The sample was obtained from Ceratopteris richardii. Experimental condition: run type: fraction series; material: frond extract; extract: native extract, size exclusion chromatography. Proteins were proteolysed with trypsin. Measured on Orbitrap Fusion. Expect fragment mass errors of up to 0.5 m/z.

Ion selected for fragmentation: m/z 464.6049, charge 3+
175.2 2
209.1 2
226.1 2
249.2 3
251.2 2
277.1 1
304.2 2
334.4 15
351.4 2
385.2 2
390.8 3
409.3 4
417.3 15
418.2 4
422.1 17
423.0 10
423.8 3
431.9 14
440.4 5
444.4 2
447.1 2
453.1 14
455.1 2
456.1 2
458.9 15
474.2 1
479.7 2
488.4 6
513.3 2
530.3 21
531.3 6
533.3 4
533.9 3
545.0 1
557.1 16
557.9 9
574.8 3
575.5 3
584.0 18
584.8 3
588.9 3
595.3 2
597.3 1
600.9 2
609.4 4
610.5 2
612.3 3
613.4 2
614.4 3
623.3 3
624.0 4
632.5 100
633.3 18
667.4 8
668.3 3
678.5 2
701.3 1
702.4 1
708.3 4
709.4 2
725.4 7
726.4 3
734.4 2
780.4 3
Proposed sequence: KPTGEVLHLIER
P(correct): 99%
Mods: none | Chemical formula: C62H106N18O18 | Precursor error: -0.3 ppm | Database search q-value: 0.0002
Ions assigned:
* 334.4 = y5(2+)
* 390.8 = y6(2+)
* 417.3 = y3
* 418.2 = y3 isotope
* 422.1 = y11(3+)
* 431.9 = b8(2+)
* 440.4 = y7(2+)
* 458.9 = prec-18(3+)
* 488.4 = b9(2+)
* 530.3 = y4
* 531.3 = y4 isotope
* 533.3 = y9(2+)
* 584.0 = y10(2+)
* 609.4 = b11(2+)
* 612.3 = b6
* 632.5 = y11(2+)
* 667.4 = y5
* 668.3 = y5 isotope
* 725.4 = b7
* 726.4 = b7 isotope
* 780.4 = y6